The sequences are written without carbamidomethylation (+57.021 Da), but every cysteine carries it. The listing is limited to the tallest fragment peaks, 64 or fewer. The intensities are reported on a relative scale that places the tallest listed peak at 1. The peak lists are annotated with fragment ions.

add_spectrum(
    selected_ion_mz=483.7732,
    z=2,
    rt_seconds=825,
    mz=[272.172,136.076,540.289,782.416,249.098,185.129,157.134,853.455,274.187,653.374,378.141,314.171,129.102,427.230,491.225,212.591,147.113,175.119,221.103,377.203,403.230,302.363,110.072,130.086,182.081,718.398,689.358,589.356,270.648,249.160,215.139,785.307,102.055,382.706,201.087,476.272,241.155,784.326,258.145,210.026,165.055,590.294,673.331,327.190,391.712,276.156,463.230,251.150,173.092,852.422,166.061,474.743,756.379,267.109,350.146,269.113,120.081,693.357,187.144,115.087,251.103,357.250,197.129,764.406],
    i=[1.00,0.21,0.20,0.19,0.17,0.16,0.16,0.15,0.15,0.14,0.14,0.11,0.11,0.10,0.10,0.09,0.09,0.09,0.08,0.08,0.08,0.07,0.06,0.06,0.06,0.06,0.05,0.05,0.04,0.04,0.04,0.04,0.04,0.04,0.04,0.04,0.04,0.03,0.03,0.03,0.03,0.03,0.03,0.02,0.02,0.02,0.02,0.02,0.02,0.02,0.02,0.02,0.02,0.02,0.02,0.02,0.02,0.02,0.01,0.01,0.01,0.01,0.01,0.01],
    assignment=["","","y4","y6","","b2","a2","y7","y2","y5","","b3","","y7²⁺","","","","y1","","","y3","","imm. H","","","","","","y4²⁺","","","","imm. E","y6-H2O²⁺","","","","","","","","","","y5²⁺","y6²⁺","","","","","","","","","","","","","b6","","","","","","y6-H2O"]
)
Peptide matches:
#1 IAELHEVR, 99%
Molecular formula: C42H71N13O13
Calculated monoisotopic mass: 965.5294 Da
Mass error: +2.5 ppm
Cleavages seen: 7 of 7
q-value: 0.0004
Observed mass: 965.532 Da

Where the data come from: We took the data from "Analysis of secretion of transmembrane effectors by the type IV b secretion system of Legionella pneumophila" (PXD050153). The sample is from Legionella pneumophila. The protease here was trypsin. Note that the data were acquired on Q Exactive with HCD fragmentation.